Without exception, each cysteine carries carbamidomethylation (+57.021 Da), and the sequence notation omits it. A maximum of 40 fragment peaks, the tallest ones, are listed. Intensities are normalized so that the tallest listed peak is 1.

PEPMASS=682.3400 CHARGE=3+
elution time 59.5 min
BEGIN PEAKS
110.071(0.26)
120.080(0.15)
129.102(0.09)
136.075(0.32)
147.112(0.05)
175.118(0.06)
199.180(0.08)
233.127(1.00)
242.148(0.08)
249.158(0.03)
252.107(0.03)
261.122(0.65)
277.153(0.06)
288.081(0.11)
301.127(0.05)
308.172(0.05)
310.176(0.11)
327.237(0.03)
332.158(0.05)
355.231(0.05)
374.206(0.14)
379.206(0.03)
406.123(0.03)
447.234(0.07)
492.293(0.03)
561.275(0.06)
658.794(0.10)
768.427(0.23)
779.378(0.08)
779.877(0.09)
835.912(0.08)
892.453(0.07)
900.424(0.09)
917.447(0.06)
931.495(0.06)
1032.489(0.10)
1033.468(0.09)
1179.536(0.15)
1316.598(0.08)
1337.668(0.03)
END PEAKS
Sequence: PYIIAGLHFDQEVNHYK selected as M+1 (0.90)
Mods: none
Calculated monoisotopic mass: 2043.0214 Da
Explained intensity: 82%
Bond coverage: 10 of 16
Source protein: Ethanolamine-phosphate cytidylyltransferase (PCYT2, Q99447)
Residues: 243-259
Taxon: Homo sapiens
Order not shown by the fragments: P1-Y2, A5-L7, F9-D10, Q11-V13
Marked peaks: {"a2": 233.127, "b2": 261.122, "immonium Y": 136.075, "immonium H": 110.071, "y9": 1179.536, "immonium F": 120.080, "b3": 374.206, "y2": 310.176, "y10++": 658.794, "y1-H2O": 129.102, "y13++ M+1": 779.877, "y7-NH3": 900.424, "int(IAG)": 242.148, "y10": 1316.598, "y13++": 779.378, "y14++": 835.912, "y15++": 892.453, "y3": 447.234, "y7": 917.447, "y4": 561.275, "int(YI)": 277.153, "y1": 147.112, "int(HY)": 301.127, "int(GLH)": 308.172, "int(IIAG)": 355.231, "int(YI-CO)": 249.158, "int(AGLH)": 379.206, "int(NH)": 252.107}

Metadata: Species sampled: Homo sapiens. Protein digestion was performed with trypsin. Note that fragmentation was by HCD.